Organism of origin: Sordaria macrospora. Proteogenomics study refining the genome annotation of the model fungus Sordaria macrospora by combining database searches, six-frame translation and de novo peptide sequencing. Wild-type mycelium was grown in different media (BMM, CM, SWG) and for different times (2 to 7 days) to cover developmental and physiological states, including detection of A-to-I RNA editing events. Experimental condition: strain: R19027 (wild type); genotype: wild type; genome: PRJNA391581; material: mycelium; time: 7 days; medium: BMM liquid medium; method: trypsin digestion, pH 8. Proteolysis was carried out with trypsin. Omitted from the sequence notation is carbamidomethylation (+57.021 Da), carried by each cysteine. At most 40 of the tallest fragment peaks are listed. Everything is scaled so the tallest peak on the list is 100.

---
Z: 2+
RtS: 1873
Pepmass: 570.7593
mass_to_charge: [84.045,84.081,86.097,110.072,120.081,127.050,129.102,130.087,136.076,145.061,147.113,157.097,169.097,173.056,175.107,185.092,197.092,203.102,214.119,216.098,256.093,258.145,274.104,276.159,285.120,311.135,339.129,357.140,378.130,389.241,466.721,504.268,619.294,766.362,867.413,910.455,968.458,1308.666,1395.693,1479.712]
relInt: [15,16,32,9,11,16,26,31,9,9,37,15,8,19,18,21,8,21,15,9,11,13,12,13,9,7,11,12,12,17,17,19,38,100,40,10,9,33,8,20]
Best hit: GDTTFDDLEK, 99%
Modifications: none | Calculated mass: 1139.4982 Da | Precursor error: +5.1 ppm | Intensity explained: 73% | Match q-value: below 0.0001 | Species: Sordaria macrospora
Marked peaks:
y1: 147.113
y2: 276.159
y3: 389.241
y4: 504.268
y5: 619.294
y6: 766.362
y7: 867.413
y8: 968.458
b2: 173.056
b3: 274.104
y1-H2O: 129.102
y1-NH3: 130.087
y2-H2O: 258.145
b3-H2O: 256.093
b4-H2O: 357.140
a2: 145.061
int. TT-CO: 175.107
int. TT-H2O: 185.092
int. TT: 203.102
int. FDD: 378.130
Imm-E-H2O: 84.045
Imm-K-NH3: 84.081
Imm-L/I: 86.097
Imm-F: 120.081